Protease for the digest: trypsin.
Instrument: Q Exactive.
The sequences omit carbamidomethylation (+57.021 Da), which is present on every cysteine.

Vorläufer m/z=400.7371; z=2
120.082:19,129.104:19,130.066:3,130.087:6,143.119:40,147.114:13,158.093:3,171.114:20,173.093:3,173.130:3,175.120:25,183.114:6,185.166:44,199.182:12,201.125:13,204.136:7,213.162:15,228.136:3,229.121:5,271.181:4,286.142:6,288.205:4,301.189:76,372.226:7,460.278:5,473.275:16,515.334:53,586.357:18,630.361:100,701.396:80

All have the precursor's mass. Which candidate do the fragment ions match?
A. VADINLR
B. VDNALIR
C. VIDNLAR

It is A, VADINLR.

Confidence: firm
Explained peaks:
143.119,a2
158.093,y1-NH3
171.114,b2
175.120,y1
201.125,int(DI-CO)
228.136,int(IN)
229.121,int(DI)
271.181,y2-NH3
286.142,b3
288.205,y2
515.334,y4
630.361,y5
701.396,y6